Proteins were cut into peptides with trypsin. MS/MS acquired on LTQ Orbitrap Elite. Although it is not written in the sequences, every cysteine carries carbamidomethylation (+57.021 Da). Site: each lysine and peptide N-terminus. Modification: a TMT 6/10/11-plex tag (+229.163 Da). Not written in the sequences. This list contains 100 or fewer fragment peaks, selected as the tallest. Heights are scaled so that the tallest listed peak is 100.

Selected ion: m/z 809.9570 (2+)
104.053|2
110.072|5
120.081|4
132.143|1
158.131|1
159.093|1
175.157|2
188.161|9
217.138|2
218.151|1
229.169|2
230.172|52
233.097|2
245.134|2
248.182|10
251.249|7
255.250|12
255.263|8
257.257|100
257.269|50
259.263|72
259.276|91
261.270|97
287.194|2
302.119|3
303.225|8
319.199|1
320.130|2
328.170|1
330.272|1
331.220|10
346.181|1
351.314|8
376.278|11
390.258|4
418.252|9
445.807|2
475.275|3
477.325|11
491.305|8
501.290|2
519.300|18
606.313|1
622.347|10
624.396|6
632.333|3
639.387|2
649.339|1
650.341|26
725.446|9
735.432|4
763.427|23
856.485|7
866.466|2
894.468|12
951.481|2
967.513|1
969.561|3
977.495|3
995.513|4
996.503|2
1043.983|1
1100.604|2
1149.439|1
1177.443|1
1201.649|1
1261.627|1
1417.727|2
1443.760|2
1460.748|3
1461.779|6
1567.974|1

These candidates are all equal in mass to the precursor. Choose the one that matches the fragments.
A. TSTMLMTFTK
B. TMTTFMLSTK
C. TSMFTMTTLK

Choice A (TSTMLMTFTK). b and y ions with a match: 15 for A, 3 for B and 4 for C.

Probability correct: 0.99
Fragment ions: 230.172 [whole tag], 650.341 [b4+], 763.427 [b5+], 519.300 [b3+], 894.468 [b6+], 477.325 [y2+], 376.278 [y1+], 331.220 [b1+], 622.347 [a4+], 418.252 [b2+], 725.446 [y4+], 303.225 [a1+], 491.305 [a3+], 856.485 [y5+], 624.396 [y3+], 735.432 [a5+], 995.513 [b7+], 390.258 [a2+], 120.081 [Imm-F], 302.119 [int(STM-H2O)], 632.333 [b4-H2O+], 969.561 [y6+], 501.290 [b3-H2O+], 1100.604 [y7+], 320.130 [int(STM)], 104.053 [Imm-M], 346.181 [int(TML)], 328.170 [int(TML-H2O)], 1201.649 [y8+]